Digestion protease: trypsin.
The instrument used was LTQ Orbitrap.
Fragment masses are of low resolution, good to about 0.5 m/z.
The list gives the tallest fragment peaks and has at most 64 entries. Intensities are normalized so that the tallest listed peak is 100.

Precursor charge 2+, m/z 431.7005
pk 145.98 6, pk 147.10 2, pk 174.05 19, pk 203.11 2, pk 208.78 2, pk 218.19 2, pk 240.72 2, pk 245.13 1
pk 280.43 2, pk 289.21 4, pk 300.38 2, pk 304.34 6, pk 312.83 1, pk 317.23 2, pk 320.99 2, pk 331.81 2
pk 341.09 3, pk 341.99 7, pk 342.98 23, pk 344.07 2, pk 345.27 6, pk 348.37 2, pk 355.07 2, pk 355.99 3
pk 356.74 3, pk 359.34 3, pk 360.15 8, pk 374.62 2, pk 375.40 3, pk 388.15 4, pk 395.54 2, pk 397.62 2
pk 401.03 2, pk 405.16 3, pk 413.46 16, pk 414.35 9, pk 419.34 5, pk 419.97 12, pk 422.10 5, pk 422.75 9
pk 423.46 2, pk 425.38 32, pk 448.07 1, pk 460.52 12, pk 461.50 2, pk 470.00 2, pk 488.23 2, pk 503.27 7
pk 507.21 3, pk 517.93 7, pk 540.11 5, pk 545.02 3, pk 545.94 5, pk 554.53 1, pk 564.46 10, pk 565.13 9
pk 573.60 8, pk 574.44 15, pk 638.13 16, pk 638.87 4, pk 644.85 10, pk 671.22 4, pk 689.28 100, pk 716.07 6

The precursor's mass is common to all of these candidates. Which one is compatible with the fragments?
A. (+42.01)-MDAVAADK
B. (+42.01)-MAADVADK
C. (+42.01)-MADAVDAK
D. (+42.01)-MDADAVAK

D
For the b and y ions, the match counts are 10 for A, 6 for B, 10 for C and 14 for D.

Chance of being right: 0.99
Peak identities: y2 (218.19), y3 (317.23), y4 (388.15), y5 (503.27), y6 (574.44), y7 (689.28), b1 (174.05), b2 (289.21), b3 (360.15), b3-H2O (341.99), a1 (145.98), parent-H2O++ (422.75)